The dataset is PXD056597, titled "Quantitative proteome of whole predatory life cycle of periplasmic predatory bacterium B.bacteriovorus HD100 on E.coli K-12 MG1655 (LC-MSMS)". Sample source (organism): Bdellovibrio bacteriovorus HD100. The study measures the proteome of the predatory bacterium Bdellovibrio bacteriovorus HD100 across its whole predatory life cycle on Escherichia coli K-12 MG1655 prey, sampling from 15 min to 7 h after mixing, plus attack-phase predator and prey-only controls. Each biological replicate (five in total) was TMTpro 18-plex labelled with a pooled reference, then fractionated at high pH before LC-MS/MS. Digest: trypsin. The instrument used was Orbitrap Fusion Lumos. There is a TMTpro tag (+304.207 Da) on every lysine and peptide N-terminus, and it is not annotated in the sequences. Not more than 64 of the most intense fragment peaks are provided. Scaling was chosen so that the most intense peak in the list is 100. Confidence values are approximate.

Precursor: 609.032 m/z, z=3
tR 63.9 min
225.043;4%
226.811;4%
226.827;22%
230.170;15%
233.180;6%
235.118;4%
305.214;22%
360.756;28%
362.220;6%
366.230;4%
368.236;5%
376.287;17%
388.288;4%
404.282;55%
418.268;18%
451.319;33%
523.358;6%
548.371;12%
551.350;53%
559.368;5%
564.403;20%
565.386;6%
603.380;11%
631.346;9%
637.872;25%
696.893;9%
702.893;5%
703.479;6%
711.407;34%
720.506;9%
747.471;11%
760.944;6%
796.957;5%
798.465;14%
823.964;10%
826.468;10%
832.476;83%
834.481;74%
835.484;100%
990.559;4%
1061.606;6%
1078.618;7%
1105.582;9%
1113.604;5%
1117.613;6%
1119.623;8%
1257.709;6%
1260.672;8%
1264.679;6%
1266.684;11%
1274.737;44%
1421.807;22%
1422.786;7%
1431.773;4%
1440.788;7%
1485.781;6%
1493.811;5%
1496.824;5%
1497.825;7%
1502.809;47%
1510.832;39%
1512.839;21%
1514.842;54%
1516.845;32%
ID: VFPVNEDRLK
Chance of being right: 99%
Runners-up: n/a
Calculated monoisotopic mass: 1824.0755 Da
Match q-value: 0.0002
From protein: Putative septation protein SpoVG (spoVG, Q6MJH6)
Organism: Bdellovibrio bacteriovorus
Peak annotations: intact tag 305.21; y(3)++ 360.76; a(1) 376.29; b(1) 404.28; y(4)++ 418.27; y(1) 451.32; a(2) 523.36; b(2) 551.35; y(2) 564.40; b(8)++ 631.35; y(8)++ 637.87; y(9)-NH3++ 702.89; y(3)-NH3 703.48; y(9)++ 711.41; y(3) 720.51; b(4) 747.47; b(6) 990.56; y(6) 1078.62; b(7) 1105.58; y(8)-NH3 1257.71; y(8) 1274.74; y(9) 1421.81